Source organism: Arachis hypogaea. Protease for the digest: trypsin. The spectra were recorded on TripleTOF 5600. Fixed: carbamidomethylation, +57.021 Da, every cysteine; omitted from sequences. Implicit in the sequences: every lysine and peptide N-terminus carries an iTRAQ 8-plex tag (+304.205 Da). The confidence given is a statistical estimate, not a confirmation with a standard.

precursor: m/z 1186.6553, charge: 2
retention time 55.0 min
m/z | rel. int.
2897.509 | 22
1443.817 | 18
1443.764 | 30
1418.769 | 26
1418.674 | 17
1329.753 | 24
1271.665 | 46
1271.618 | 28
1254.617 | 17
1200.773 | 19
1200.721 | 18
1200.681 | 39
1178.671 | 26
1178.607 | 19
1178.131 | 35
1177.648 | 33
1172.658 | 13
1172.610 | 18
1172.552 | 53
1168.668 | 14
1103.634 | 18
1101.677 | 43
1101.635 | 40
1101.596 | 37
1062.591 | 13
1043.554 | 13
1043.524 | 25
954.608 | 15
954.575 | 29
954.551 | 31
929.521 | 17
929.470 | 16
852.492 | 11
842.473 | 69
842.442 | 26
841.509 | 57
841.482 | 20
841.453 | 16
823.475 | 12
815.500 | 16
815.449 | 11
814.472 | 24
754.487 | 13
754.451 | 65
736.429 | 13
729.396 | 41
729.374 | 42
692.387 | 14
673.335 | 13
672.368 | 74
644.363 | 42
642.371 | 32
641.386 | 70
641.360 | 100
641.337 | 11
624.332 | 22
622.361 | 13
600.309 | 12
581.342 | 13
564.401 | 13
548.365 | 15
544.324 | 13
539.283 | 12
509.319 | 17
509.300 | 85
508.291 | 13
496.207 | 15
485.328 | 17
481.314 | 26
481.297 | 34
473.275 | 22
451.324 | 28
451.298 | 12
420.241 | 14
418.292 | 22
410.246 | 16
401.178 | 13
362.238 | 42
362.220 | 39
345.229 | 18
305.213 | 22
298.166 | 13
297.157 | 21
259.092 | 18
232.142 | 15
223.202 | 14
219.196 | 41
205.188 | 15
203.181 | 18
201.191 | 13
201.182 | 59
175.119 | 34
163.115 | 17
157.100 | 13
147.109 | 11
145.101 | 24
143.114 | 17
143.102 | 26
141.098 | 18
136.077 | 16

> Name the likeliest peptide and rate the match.
GFYGISNEVFLSLPAQLGR
Conf.: secure

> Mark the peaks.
{"b2+": 509.30, "b3+": 672.37, "y6+": 641.39, "b5+": 842.47, "y7+": 754.45, "b9+": 1271.67, "b1+": 362.24, "a3+": 644.36, "b4+": 729.40, "y10+": 1101.64, "parent-NH3++": 1178.13, "y1+": 175.12, "parent-H2O++": 1177.65, "y9+": 954.58, "y16-NH3++": 842.44, "a2+": 481.31, "y12+": 1329.75, "whole tag": 305.21, "y4+": 473.28, "PAQ internal": 297.16, "y8+": 841.48, "y11+": 1200.72, "b8+": 1172.61, "y13+": 1443.82, "y3+": 345.23, "b9-NH3+": 1254.62, "b6+": 929.52, "imm(Y)": 136.08, "y2+": 232.14, "y5+": 544.32, "b7+": 1043.55, "y8-H2O+": 823.48}

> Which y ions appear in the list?
y1, y2, y3, y4, y5, y6, y7, y8, y9, y10, y11, y12 and y13.

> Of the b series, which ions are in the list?
b1, b2, b3, b4, b5, b6, b7, b8 and b9.

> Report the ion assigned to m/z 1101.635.
The m/z 1101.635 peak is y10+, meaning the last 10 residues (FLSLPAQLGR), charge 1+.